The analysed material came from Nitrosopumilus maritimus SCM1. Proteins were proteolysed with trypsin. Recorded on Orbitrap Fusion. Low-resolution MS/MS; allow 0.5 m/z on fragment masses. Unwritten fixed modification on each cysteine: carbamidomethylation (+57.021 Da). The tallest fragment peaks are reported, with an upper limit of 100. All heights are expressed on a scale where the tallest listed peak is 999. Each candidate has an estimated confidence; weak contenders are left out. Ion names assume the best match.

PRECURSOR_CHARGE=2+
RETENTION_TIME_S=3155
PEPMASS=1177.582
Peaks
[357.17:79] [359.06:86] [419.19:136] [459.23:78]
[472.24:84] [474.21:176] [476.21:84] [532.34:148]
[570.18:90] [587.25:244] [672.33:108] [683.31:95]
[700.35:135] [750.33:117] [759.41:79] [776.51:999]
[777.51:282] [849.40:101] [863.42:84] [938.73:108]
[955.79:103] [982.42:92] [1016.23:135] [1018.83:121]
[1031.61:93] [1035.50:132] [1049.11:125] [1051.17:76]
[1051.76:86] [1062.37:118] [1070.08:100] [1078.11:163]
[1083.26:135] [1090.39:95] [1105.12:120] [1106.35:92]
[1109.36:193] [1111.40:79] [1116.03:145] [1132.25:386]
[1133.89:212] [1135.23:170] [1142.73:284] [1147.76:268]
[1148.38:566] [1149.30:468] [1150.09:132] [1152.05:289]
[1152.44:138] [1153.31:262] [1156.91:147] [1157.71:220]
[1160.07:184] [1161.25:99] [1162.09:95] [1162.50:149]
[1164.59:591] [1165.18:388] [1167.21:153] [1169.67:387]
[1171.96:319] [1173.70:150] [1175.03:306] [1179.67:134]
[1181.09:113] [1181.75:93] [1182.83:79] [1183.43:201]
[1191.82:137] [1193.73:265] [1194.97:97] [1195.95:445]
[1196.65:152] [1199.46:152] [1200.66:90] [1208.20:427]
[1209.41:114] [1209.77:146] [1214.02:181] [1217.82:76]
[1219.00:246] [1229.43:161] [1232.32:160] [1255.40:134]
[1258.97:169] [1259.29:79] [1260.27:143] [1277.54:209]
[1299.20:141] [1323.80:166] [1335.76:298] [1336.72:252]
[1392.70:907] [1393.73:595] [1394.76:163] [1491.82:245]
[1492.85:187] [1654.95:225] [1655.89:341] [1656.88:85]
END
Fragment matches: 419.19 = y4 | 532.34 = y5 | 776.51 = y7 | 1335.76 = y12 | 1392.70 = y13 | 1491.82 = y14 | 1654.95 = y15 | 459.23 = b4 | 587.25 = b5 | 700.35 = b6 | 863.42 = b7 | 759.41 = y7-17 | 570.18 = b5-17 | 683.31 = b6-17 | 672.33 = a6 | 777.51 = y7+i | 1336.72 = y12+i | 1393.73 = y13+i | 1492.85 = y14+i
Rank 1: LDDDQIYVGPSDFIPFLGNTK, probability 0.99
Modified residues: none
Theoretical neutral mass: 2353.1478 Da
Bonds covered: 9 of 20
Protein match: Myo-inositol-1-phosphate synthase (Nmar_0649, A9A3B6)
Position in protein: 260-280
Taxon: Nitrosopumilus maritimus
Neutral mass: 2353.149 Da
Stretches of unproven order: L1-D4, P10-I14, P15-F16, G18-K21